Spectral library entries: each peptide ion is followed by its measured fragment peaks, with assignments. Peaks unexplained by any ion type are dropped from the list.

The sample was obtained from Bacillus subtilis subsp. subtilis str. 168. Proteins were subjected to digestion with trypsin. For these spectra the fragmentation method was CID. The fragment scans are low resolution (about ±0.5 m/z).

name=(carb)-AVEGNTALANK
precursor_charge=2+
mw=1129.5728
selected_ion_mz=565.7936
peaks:
214.15, Intensität 118 [b2];
244.17, Intensität 39 [y2-NH3];
261.15, Intensität 197 [y2];
332.17, Intensität 318 [y3];
343.14, Intensität 183 [b3];
445.32, Intensität 408 [y4];
459.33, Intensität 128 [y9++];
499.90, Intensität 170 [y10-H2O++];
508.78, Intensität 544 [y10++];
514.37, Intensität 32 [b5];
516.37, Intensität 157 [y5];
556.73, Intensität 999 [precursor-H2O++];
615.35, Intensität 184 [b6];
617.40, Intensität 126 [y6];
668.38, Intensität 367 [b7-H2O];
686.48, Intensität 204 [b7];
731.49, Intensität 69 [y7];
770.51, Intensität 39 [y8-H2O];
781.45, Intensität 48 [b8-H2O];
788.49, Intensität 869 [y8];
799.40, Intensität 442 [b8];
870.57, Intensität 317 [b9];
899.58, Intensität 56 [y9-H2O];
917.55, Intensität 417 [y9];
1016.60, Intensität 33 [y10]
END
Assignment confidence: 90%

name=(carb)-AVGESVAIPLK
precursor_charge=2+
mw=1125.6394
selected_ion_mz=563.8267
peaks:
357.27, Intensität 830 [y3];
400.25, Intensität 84 [b4];
470.38, Intensität 600 [y4];
487.24, Intensität 79 [b5];
507.00, Intensität 146 [y10++];
541.60, Intensität 353 [y5];
554.73, Intensität 352 [precursor-H2O++];
586.30, Intensität 77 [b6];
640.59, Intensität 52 [y6];
657.38, Intensität 742 [b7];
727.57, Intensität 82 [y7];
770.45, Intensität 999 [b8];
913.69, Intensität 105 [y9]
END
Assignment confidence: 90%

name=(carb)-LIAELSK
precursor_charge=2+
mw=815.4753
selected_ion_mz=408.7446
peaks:
157.06, Intensität 236 [b1];
234.13, Intensität 107 [y2];
270.09, Intensität 206 [b2];
341.27, Intensität 129 [b3];
347.28, Intensität 47 [y3];
399.44, Intensität 275 [precursor-H2O++];
476.41, Intensität 185 [y4];
477.22, Intensität 19 [y4 iso1];
547.35, Intensität 999 [y5];
548.32, Intensität 51 [y5 iso1];
583.44, Intensität 47 [b5];
660.43, Intensität 618 [y6];
661.36, Intensität 21 [y6 iso1]
END
Assignment confidence: 85%